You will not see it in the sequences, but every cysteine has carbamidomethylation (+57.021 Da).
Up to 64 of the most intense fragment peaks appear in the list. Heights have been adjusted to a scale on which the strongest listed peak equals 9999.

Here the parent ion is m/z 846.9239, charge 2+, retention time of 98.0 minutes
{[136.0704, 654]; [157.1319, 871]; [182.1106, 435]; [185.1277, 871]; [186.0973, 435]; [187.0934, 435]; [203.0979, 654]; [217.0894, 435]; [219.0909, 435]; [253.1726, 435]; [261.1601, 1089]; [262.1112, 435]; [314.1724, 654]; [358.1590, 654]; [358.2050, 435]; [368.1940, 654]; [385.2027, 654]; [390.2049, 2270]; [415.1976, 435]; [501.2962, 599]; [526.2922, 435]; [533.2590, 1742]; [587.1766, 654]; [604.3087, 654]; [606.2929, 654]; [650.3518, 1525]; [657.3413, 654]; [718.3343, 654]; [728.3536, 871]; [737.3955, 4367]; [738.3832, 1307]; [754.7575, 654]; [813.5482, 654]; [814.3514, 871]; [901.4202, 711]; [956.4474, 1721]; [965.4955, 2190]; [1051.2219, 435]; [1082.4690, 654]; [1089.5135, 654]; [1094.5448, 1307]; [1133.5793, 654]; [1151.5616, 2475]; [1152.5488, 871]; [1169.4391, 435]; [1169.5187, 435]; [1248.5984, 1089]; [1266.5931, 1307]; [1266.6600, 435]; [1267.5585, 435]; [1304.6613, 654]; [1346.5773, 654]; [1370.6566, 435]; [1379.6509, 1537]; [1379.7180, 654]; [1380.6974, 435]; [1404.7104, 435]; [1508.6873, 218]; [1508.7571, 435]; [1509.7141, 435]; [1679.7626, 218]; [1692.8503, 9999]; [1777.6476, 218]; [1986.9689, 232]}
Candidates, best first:
* AIELDGEDISFITNR (0.99)
Mods: none; Error: -2.0 ppm; Cleavages seen: 10 of 14; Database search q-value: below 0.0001
Peak identities:
737.3955: y6+
1151.5616: y10+
390.2049: y3+
965.4955: y8+
956.4474: b9+
650.3518: y5+
1094.5448: y9+
1266.5931: y11+
1248.5984: y11-H2O+
157.1319: a2+
185.1277: b2+
728.3536: b7+
314.1724: b3+
358.1590: internal ELD
1133.5793: y10-H2O+
1404.7104: b13+

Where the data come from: Digestion was done with trypsin. Which instrument? TripleTOF 5600.